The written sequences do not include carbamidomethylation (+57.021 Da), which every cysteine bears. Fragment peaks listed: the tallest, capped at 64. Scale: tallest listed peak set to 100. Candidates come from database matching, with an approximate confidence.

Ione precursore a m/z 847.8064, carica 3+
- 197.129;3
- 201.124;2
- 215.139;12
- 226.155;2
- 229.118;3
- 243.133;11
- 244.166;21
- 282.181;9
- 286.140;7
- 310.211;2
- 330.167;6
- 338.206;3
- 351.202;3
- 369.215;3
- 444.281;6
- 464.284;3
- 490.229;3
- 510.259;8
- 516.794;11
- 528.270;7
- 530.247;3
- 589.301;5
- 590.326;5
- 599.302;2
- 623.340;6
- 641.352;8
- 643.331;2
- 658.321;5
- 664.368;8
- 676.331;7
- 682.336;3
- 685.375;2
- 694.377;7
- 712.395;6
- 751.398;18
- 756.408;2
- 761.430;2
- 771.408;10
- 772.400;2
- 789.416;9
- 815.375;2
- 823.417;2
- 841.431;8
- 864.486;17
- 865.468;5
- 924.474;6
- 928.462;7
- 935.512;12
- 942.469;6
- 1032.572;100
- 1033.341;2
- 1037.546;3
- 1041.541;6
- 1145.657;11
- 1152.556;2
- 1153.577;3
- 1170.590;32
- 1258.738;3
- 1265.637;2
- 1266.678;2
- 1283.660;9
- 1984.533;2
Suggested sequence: ELIGDIAETLDLLLPAISGYSLPK (high, 99%)
Mods: none | Elemental formula: C117H193N25O37 | Precursor error: -0.6 ppm | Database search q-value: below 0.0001 | Protein: Acetolactate synthase AlsS (alsS, A0AAX1K318) | Location: 318-341 | Precursor neutral mass: 2540.397 Da | Residues whose order the peaks leave open: E1-L2, I3-D5, L10-D11, G19-Y20, S21-L22, P23-K24
Assigned peaks: 201.124 = internal IS | 215.139 = a2 | 226.155 = y2-H2O | 229.118 = internal DI | 243.133 = b2 | 244.166 = y2 | 282.181 = internal LPA | 286.140 = internal IGD | 330.167 = internal TLD | 338.206 = b3-H2O | 369.215 = internal PAIS | 444.281 = y4 | 510.259 = b5-H2O | 516.794 = y10 2+ | 528.270 = b5 | 589.301 = internal PAISGY | 590.326 = y5-NH3 | 623.340 = b6-H2O | 641.352 = b6 | 664.368 = y6 | 694.377 = b7-H2O | 712.395 = b7 | 751.398 = y7 | 823.417 = b8-H2O | 841.431 = b8 | 864.486 = y8 | 924.474 = b9-H2O | 935.512 = y9 | 942.469 = b9 | 1032.572 = y10 | 1037.546 = b10-H2O | 1145.657 = y11 | 1170.590 = b11 | 1258.738 = y12 | 1283.660 = b12

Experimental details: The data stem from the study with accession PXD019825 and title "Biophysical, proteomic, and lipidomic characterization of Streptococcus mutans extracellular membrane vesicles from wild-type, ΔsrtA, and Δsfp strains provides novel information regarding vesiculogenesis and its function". The sample derives from Streptococcus mutans serotype C. Experimental condition: material: cytoplasmic membrane; medium: Terleckyj defined medium; genotype: sfp deletion. Protease for the digest: trypsin. Data acquired on Q Exactive HF.